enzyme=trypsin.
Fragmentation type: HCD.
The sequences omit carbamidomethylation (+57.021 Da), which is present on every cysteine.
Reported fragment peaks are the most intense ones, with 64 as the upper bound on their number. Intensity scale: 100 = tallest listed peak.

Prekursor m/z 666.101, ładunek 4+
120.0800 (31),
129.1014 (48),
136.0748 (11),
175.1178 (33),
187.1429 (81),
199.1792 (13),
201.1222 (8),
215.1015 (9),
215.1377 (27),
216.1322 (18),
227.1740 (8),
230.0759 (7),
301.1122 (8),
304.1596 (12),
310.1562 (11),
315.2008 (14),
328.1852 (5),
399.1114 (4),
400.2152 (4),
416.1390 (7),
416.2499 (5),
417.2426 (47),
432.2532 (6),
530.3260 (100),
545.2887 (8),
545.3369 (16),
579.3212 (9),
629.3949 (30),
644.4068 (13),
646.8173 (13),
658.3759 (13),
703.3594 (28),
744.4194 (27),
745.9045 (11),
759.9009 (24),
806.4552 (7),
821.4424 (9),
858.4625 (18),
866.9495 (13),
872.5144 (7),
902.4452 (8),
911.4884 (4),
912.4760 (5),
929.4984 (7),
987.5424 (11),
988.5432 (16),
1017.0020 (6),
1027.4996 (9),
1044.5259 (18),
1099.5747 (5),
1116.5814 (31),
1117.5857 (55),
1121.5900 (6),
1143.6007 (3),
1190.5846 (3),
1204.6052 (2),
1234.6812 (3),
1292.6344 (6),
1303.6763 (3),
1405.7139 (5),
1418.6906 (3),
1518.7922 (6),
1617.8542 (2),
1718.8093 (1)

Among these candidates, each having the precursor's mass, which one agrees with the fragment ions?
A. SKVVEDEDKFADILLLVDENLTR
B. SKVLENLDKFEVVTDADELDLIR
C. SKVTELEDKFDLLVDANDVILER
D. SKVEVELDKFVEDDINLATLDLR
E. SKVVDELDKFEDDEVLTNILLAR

The answer is C. Counting the matched b and y ions gives 3 for A, 6 for B, 25 for C, 5 for D and 4 for E.

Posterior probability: 99%
Identified fragments:
y4 530.33
y3 417.24
y1 175.12
imm F 120.08
y5 629.39
b12(2+) 703.36
y6 744.42
b13(2+) 759.90
y7 858.46
y9 1044.53
b2 216.13
b3 315.20
internal-LL-CO 199.18
b6 658.38
b11(2+) 646.82
b15(2+) 866.95
y2 304.16
y9-NH3 1027.50
internal-VD 215.10
internal-LL 227.17
internal-VT 201.12
b5 545.29
internal-DAN 301.11
b8 902.45
y8 929.50
internal-ND 230.08
internal-DAND 416.14
b13 1518.79
b11 1292.63
b18(2+) 1017.00
b4 416.25
b12 1405.71
y8-NH3 912.48
internal-LVD 328.19
y3-NH3 400.22
y8-H2O 911.49
y10 1143.60
b14 1617.85